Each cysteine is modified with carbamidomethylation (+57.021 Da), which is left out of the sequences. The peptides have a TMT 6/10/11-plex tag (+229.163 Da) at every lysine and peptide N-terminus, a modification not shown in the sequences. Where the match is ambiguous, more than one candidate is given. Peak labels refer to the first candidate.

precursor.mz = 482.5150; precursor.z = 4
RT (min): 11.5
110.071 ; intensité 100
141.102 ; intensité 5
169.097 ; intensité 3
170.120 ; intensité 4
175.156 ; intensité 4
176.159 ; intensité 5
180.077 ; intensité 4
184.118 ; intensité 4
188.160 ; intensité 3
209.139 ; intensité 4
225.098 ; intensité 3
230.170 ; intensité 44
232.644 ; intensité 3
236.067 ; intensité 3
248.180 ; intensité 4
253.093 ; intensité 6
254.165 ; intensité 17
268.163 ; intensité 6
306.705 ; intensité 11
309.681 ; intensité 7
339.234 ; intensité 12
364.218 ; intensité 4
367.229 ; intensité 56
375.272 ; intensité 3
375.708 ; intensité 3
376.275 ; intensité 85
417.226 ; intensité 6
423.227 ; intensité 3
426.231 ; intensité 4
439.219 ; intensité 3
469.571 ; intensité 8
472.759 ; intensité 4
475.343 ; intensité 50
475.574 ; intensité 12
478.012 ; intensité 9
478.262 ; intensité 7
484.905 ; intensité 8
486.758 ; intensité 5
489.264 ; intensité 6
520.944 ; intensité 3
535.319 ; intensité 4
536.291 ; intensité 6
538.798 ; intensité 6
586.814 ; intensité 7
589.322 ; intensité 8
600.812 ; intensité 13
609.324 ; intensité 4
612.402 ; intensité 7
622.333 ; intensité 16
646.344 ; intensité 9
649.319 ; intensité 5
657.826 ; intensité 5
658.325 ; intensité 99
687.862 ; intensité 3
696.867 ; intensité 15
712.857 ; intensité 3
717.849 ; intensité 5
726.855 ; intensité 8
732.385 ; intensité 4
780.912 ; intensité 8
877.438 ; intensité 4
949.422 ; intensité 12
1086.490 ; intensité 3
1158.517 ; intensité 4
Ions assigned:
y1 376.275
y2 475.343
y3 612.402
y3 2+ 306.705
y4 2+ 364.218
y6 2+ 489.264
y7 2+ 538.798
y8 2+ 589.322
y9 2+ 646.344
y10 2+ 696.867
y11 2+ 732.385
y12 2+ 780.912
y12 3+ 520.944
b1 367.229
b1 2+ 184.118
b2 2+ 232.644
b3 535.319
b3 2+ 268.163
b5 2+ 375.708
b6 2+ 426.231
b9 2+ 600.812
b10 2+ 658.325
b11 2+ 726.855
b11 3+ 484.905
y10-H2O 2+ 687.862
b4-H2O 2+ 309.681
b6-H2O 2+ 417.226
b10-H2O 2+ 649.319
b11-H2O 2+ 717.849
a1 339.234
parent-H2O 4+ 478.012
parent-NH3 4+ 478.262
internal PA-CO 141.102
internal PA 169.097
internal DH-CO 225.098
internal DH 253.093
immonium H 110.071
cleaved tag 230.170
Shortlist:
  HPATNTVVEDHVK, carrying a sodium ion in place of a proton (+21.982 Da) at an undetermined site - 0.90
Measured neutral mass: 1926.031 Da

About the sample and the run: organism=Gallus gallus. Bursa ground in liquid nitrogen, TCA/acetone precipitation, SDS lysis, trypsin digestion, TMT labelling and pooling, high-pH reversed-phase fractionation into 6 fractions; nanoLC (EASY-nLC 1000) Q Exactive Plus DDA. Sample details: strain: specific-pathogen-free chicken; material: bursa of Fabricius; fraction: 8. Digestion was done with trypsin. MS/MS on Q Exactive Plus, fragmentation by HCD.